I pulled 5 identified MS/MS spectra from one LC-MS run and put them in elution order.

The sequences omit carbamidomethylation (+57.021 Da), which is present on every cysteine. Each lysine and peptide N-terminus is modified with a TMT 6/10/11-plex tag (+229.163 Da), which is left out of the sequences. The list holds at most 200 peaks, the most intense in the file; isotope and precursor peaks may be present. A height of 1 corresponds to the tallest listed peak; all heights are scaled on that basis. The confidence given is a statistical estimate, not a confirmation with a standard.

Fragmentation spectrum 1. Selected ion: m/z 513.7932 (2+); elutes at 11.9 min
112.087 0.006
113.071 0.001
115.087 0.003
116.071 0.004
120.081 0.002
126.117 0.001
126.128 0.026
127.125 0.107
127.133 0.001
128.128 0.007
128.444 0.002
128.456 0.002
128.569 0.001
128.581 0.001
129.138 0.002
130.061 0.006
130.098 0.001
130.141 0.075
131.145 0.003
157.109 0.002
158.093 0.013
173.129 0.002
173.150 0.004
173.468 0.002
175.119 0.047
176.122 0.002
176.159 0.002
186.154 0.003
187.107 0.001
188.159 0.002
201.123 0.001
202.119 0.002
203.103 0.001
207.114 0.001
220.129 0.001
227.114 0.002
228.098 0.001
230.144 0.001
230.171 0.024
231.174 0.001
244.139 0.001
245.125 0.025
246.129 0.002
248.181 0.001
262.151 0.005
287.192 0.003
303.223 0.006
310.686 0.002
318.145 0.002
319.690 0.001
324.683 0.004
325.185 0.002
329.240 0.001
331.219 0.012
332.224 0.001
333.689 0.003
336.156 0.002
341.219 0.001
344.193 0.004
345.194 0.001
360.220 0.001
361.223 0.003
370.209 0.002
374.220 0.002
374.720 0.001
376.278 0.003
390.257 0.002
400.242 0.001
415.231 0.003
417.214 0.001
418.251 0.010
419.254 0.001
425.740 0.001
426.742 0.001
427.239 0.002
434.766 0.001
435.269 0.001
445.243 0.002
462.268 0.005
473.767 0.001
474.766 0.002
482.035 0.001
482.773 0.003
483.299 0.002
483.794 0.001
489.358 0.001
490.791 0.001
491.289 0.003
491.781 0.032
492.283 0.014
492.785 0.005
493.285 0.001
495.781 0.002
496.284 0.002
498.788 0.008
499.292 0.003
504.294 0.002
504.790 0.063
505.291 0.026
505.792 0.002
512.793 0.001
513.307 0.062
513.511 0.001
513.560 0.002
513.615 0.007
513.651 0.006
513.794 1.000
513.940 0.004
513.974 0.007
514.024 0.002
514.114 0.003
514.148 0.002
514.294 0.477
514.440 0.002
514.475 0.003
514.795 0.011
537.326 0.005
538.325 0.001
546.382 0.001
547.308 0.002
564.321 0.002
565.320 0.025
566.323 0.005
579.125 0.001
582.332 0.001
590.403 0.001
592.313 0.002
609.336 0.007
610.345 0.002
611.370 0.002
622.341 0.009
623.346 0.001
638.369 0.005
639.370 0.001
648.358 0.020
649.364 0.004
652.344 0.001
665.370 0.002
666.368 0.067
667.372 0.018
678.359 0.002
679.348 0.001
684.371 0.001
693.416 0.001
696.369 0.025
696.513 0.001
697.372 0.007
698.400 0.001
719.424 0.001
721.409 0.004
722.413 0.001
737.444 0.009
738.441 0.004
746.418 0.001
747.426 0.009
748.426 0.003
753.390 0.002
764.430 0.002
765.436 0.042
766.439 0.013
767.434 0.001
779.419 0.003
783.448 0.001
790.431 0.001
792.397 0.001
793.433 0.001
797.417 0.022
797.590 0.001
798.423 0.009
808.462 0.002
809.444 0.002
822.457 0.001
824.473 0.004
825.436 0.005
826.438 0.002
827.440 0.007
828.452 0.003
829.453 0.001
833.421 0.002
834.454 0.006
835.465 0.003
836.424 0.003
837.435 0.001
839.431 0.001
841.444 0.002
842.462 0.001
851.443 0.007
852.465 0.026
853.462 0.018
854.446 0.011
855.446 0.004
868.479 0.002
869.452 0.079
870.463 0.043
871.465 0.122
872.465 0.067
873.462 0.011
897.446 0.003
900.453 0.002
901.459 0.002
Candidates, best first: {"TSFTVSR": "probable"}
Bonds covered: 6 of 6
Fragment matches: p++ 513.794; reporter 127.125; reporter 130.141; b4 666.368; p-H2O++ 504.790; y1 175.119; b5 765.436; b6 852.465; reporter 126.128; p-H2O++ isotope 505.291; b3 565.320; y6 696.369; y2-NH3 245.125; cleaved tag 230.171; b4-H2O 648.358; b4 isotope 667.372; b6 isotope 853.462; b5 isotope 766.439; y1-NH3 158.093; b1 331.219; b2 418.251; a5 737.444; b5-H2O 747.426; reporter 128.128; y5 609.336; y6 isotope 697.372; b6-H2O 834.454; a1 303.223; imm. R-NH3 112.087; b3 isotope 566.323; a4 638.369; a3 537.326; y2 262.151; y4 462.268; y3-NH3 344.193; a5 isotope 738.441; a6 824.473; b4-H2O isotope 649.364; b5-H2O isotope 748.426; y3 361.223; b6-H2O isotope 835.465; reporter 131.145; y2-NH3 isotope 246.129; y5 isotope 610.345; reporter 129.138; imm. F 120.081; internal SFT 336.156; y6-H2O 678.359; y4-NH3 445.243; b3-H2O 547.308; a2 390.257; y1 isotope 176.122; internal SFT-H2O 318.145; p-H2O++ 2nd isotope 505.792; y5-NH3 592.313; internal TV-CO 173.129; y1-H2O 157.109; a4 isotope 639.370; cleaved tag isotope 231.174; y6-NH3 679.348; internal VS 187.107; a3 isotope 538.325; internal TV 201.123; b2 isotope 419.254; reporter 127.133; y3-NH3 isotope 345.194; reporter 126.117; b2-H2O 400.242; y2-H2O 244.139; b1 isotope 332.224

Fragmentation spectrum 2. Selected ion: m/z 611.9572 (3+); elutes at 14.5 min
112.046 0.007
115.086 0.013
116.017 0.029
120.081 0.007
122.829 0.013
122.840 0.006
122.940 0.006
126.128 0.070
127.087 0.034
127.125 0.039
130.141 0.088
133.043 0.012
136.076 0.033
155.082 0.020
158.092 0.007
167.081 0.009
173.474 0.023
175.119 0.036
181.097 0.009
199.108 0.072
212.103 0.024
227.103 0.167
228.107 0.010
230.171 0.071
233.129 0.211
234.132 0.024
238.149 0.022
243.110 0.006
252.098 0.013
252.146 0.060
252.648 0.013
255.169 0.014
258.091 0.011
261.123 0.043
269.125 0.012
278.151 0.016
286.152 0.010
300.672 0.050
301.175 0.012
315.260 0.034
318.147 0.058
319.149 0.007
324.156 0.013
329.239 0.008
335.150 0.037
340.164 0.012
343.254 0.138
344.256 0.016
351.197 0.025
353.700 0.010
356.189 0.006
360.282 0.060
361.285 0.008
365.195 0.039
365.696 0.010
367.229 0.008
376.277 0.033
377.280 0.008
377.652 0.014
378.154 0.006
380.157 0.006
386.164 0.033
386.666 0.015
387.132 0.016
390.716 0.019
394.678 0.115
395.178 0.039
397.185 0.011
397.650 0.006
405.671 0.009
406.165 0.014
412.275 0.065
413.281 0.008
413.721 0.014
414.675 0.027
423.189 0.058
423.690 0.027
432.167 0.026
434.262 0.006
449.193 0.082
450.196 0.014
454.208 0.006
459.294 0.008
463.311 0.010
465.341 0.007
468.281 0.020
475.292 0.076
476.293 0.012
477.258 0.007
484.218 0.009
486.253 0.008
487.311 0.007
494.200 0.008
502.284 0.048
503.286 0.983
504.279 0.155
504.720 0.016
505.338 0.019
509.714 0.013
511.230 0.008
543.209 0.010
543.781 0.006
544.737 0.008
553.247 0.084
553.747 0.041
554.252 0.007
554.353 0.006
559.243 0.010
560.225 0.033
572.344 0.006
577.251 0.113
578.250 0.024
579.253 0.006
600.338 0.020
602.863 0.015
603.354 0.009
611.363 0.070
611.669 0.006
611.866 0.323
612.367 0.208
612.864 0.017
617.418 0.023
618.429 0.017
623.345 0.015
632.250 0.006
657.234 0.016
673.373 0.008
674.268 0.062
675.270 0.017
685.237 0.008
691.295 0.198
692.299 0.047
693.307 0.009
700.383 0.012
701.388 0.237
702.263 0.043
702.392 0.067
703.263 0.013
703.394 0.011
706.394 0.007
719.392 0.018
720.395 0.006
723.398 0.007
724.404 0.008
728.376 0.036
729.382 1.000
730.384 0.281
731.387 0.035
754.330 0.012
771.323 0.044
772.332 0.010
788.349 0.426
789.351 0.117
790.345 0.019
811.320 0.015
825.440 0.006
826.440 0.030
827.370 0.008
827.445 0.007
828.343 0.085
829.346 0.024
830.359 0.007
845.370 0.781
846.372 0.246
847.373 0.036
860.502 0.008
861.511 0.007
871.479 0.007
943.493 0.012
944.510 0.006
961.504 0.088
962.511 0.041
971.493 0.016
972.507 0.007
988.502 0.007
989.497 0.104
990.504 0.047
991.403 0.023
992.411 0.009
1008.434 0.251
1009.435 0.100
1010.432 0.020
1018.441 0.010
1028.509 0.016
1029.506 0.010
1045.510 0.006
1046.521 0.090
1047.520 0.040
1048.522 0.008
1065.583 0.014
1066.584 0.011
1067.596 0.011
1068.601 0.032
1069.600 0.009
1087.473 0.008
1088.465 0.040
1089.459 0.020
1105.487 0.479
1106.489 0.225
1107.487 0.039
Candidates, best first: {"LCPEPYGPNQNCR": "confident"}
Bonds covered: 12 of 12
Fragment matches: b4 729.382; b2 503.286; y7 845.370; y9 1105.487; y6 788.349; b4 isotope 730.384; y8 1008.434; y7 isotope 846.372; a4 701.388; y9 isotope 1106.489; internal PY-CO 233.129; y5 691.295; internal PE 227.103; b1 343.254; y6 isotope 789.351; y6++ 394.678; y4 577.251; b6 989.497; y8 isotope 1009.435; b7 1046.521; reporter 130.141; a6 961.504; y7-NH3 828.343; y9++ 553.247; y3 449.193; a2 475.292; internal PE-CO 199.108; cleaved tag 230.171; reporter 126.128; a4 isotope 702.392; y5-NH3 674.268; internal PYG 318.147; y7++ 423.189; b6 isotope 990.504; y5 isotope 692.299; y6-NH3 771.323; internal PY 261.123; a6 isotope 962.511; y9++ isotope 553.747; b7 isotope 1047.520; y9-NH3 1088.465; y6++ isotope 395.178; reporter 127.125; y9 2nd isotope 1107.487; y2 335.150; y7 2nd isotope 847.373; y1 175.119; b4 2nd isotope 731.387; internal GP-CO 127.087; a1 315.260; imm. Y 136.076; y4-NH3 560.225; y6-NH3++ 386.164; b5 826.440; y7-NH3++ 414.675; y7++ isotope 423.690; y3-NH3 432.167; y4 isotope 578.250; internal PY-CO isotope 234.132; internal PN 212.103; y7-NH3 isotope 829.346; y8-NH3 991.403; b3 600.338; y8 2nd isotope 1010.432; internal GP 155.082; y5-NH3 isotope 675.270; b6-H2O 971.493; b7-H2O 1028.509; b1 isotope 344.256; y8++ 504.720; internal CPE 387.132; y6-NH3++ isotope 386.666; y3 isotope 450.196; internal PEP 324.156; imm. C(cam) 133.043; a2 isotope 476.293; internal GPN 269.125; internal PNQ 340.164; internal GPNQ 397.185; a4 2nd isotope 703.394; internal CP 258.091; internal PE isotope 228.107; y6-NH3 isotope 772.332; b7-H2O isotope 1029.506; y4-H2O 559.243; y8-NH3 isotope 992.411; y5 2nd isotope 693.307; y9-NH3++ 544.737; b7 2nd isotope 1048.522; internal PYG isotope 319.149; b5 isotope 827.445; y1-NH3 158.092; y9++ 2nd isotope 554.252; internal NQ 243.110; internal PNQN 454.208; a3 572.344; y4 2nd isotope 579.253

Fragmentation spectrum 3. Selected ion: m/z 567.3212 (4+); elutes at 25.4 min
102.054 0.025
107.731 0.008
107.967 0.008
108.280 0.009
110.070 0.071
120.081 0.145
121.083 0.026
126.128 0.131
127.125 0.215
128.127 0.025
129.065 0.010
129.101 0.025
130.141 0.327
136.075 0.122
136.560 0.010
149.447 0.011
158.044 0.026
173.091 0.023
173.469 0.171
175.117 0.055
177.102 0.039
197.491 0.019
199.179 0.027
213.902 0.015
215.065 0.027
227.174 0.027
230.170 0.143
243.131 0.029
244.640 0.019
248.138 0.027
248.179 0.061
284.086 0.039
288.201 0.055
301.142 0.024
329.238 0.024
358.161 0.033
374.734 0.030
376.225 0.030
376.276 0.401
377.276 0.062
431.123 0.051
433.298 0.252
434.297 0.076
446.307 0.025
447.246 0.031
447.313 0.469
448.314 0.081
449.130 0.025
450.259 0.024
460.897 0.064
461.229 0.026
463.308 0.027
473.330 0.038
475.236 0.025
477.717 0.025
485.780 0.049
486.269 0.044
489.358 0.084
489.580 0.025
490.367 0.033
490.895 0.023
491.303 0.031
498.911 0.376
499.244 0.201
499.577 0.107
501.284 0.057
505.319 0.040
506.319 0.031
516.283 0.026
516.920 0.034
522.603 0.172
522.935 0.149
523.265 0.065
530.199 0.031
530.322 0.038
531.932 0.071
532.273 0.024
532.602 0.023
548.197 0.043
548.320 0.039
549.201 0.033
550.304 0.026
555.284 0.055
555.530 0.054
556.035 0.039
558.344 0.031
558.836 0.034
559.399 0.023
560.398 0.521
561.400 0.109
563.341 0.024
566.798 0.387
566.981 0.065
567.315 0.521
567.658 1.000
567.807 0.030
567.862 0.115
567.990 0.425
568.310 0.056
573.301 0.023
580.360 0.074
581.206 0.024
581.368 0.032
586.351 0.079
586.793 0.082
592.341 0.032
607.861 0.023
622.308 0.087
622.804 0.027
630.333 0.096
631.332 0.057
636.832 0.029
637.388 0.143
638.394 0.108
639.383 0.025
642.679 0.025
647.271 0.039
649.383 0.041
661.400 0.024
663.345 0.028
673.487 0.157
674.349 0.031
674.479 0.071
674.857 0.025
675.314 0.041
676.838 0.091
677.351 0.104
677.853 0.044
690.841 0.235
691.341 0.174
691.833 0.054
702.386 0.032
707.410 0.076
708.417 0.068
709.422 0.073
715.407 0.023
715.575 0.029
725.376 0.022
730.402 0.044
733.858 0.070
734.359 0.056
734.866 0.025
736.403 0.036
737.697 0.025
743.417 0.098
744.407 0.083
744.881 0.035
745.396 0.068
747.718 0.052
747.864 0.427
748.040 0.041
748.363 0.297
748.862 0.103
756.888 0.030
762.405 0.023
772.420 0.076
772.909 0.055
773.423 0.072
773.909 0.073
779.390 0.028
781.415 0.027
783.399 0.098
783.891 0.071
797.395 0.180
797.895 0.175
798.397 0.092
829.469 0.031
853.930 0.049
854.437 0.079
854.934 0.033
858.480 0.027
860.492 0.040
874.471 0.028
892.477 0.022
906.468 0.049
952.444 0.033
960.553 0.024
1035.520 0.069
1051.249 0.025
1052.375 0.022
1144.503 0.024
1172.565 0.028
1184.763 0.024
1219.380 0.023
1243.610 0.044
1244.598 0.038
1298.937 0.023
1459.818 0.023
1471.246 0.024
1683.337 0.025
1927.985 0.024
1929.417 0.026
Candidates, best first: {"VGDELYEHAHNVILAK": "confident"}
Bonds covered: 14 of 15
Fragment matches: y3 560.398; y2 447.313; b11++ 747.864; y1 376.276; b11+++ 498.911; reporter 130.141; b11++ isotope 748.363; b10++ 690.841; reporter 127.125; b11+++ isotope 499.244; b12++ 797.395; b12++ isotope 797.895; b10++ isotope 691.341; y4 673.487; cleaved tag 230.170; reporter 126.128; imm. Y 136.075; y3 isotope 561.400; b11+++ 2nd isotope 499.577; b11++ 2nd isotope 748.862; b5 743.417; b4 630.333; b12++ 2nd isotope 798.397; b9++ 622.308; b8++ 586.793; y2 isotope 448.314; b13++ isotope 854.437; imm. H 110.070; b12+++ 531.932; b7 1035.520; b10+++ 460.897; y1 isotope 377.276; b3 501.284; b4 isotope 631.332; b13++ 853.930; b6 906.468; b9 1243.610; internal DEL 358.161; b13++ 2nd isotope 854.934; b8 1172.565; internal IL 227.174; internal IL-CO 199.179; b9++ isotope 622.804; b10+++ isotope 461.229; imm. E 102.054; reporter 128.127; b1 329.238; y9-NH3++ 607.861

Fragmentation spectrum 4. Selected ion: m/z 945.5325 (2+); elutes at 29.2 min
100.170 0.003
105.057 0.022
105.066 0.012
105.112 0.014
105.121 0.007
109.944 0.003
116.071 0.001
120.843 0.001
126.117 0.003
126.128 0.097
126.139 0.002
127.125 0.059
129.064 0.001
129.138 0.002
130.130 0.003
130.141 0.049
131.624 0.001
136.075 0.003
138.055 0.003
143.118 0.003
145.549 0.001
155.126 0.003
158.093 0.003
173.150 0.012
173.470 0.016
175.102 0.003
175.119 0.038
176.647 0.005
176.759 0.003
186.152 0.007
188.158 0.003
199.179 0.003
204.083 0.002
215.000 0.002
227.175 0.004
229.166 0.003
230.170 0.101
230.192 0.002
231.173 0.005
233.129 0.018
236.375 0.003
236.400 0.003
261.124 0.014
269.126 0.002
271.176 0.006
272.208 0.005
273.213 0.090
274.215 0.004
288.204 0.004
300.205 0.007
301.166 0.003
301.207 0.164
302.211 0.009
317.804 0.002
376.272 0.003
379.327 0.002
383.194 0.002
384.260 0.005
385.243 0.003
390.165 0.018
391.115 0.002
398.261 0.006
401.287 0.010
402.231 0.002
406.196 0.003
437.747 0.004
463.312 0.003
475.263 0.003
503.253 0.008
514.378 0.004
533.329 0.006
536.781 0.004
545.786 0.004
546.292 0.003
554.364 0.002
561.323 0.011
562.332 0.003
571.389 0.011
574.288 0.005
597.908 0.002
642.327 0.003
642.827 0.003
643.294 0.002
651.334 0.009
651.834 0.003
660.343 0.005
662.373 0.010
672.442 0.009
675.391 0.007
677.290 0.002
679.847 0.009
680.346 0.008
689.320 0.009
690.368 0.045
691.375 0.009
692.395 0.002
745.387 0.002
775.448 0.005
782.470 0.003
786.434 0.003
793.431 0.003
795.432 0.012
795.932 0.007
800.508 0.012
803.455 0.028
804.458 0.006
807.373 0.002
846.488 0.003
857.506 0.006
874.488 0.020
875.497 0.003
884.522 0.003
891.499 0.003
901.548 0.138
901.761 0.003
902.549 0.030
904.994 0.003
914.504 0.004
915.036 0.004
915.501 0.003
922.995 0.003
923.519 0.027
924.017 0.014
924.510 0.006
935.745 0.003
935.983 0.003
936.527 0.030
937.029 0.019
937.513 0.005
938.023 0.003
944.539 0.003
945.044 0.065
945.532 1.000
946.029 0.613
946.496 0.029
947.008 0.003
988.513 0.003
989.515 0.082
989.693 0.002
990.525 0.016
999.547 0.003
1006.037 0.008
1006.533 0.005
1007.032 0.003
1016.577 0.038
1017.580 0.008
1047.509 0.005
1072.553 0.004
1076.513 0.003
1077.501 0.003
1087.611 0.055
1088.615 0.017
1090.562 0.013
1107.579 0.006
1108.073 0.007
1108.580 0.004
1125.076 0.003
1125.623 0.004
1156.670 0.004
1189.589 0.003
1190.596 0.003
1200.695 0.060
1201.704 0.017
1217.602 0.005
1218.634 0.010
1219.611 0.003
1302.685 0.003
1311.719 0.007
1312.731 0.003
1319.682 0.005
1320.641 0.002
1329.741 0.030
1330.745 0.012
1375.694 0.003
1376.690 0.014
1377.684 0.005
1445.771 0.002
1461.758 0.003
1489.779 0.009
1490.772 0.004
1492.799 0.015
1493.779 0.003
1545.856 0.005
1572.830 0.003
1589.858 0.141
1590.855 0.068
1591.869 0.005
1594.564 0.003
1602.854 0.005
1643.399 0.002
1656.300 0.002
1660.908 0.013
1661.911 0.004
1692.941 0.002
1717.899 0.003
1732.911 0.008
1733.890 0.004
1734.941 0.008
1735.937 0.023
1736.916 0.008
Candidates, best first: {"APYELADTQTGILLR": "confident"}
Bonds covered: 14 of 14
Fragment matches: p++ 945.532; p++ isotope 946.029; b1 301.207; y14 1589.858; y8 901.548; cleaved tag 230.170; reporter 126.128; a1 273.213; b7 989.515; y14 isotope 1590.855; y11 1200.695; reporter 127.125; y10 1087.611; reporter 130.141; b4 690.368; y9 1016.577; y1 175.119; y8 isotope 902.549; p-H2O++ 936.527; y12 1329.741; b5 803.455; b6 874.488; p-H2O++ isotope 937.029; internal PYE 390.165; internal PY-CO 233.129; y10 isotope 1088.615; y11 isotope 1201.704; b7 isotope 990.525; y13 1492.799; b11 1376.690; internal PY 261.124; b8 1090.562; y12 isotope 1330.745; y14++ 795.432; y7 800.508; b3 561.323; y5 571.389; b9 1218.634; y3 401.287; a4 662.373; b4 isotope 691.375; b1 isotope 302.211; y6 672.442; internal PYELAD 689.320; b12 1489.779; y9 isotope 1017.580; internal PYEL 503.253; y14++ isotope 795.932; y12-H2O 1311.719; y2-NH3 271.176; b2 398.261; b5 isotope 804.458; a3 533.329; y3-NH3 384.260; cleaved tag isotope 231.173; y14 2nd isotope 1591.869; b11 isotope 1377.684; b13 1602.854; internal PYELA 574.288; b10 1319.682; b12 isotope 1490.772; internal IL 227.175; a1 isotope 274.215; y2 288.204; b8-H2O 1072.553; y14-H2O++ 786.434; y8-NH3 884.522; reporter 126.117; y12-H2O isotope 1312.731; y14-NH3 1572.830; reporter 130.130; y1-NH3 158.093; y9-NH3 999.547; b6 isotope 875.497; internal IL-CO 199.179; internal TGIL 385.243; imm. Y 136.075; internal YEL 406.196; a6 846.488; y5-NH3 554.364; reporter 129.138

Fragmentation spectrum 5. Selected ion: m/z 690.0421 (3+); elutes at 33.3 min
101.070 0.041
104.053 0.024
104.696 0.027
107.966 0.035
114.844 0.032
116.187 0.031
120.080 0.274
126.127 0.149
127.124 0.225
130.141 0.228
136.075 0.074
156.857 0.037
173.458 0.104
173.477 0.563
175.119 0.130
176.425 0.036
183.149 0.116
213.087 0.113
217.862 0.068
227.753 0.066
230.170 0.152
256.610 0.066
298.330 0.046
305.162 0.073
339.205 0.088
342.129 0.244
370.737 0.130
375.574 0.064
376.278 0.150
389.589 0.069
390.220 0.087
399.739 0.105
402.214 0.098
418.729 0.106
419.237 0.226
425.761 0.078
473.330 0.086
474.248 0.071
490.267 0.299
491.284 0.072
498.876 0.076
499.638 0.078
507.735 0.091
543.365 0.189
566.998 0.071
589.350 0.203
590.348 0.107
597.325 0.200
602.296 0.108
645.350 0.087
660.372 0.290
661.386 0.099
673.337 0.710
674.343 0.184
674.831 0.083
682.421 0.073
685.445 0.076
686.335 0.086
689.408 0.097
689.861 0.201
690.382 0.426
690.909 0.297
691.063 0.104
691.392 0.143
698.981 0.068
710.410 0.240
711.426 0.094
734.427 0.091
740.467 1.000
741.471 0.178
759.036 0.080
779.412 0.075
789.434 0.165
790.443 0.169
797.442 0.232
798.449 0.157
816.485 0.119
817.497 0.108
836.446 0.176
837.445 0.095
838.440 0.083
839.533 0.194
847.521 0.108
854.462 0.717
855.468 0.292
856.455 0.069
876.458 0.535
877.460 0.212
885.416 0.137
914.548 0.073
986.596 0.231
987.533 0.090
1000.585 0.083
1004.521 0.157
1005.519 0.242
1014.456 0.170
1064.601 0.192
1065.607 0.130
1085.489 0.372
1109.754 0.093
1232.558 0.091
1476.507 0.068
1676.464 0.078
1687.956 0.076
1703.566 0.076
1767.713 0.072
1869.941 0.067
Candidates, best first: {"YFGLSGPLQSEAVAPFR": "confident"}
Bonds covered: 10 of 16
Fragment matches: b6 854.462; y8 876.458; b6 isotope 855.468; imm. F 120.080; b4 710.410; b5 797.442; reporter 130.141; y3 419.237; reporter 127.124; y8 isotope 877.460; y5 589.350; b3 597.325; b8 1064.601; b6-H2O 836.446; y7 isotope 790.443; y7 789.434; y9 1004.521; b5 isotope 798.449; cleaved tag 230.170; reporter 126.127; b8 isotope 1065.607; y1 175.119; y5 isotope 590.348; y3-NH3 402.214; b6-H2O isotope 837.445; internal PLQ 339.205; imm. Y 136.075; y2-NH3 305.162; imm. Q 101.070

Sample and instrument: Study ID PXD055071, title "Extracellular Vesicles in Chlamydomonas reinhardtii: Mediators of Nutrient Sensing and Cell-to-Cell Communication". Organism: Chlamydomonas reinhardtii. Sample conditions: material: extracellular vesicles from culture medium. Proteins were subjected to digestion with trypsin. MS2 spectra: HCD, acquired on Orbitrap Fusion.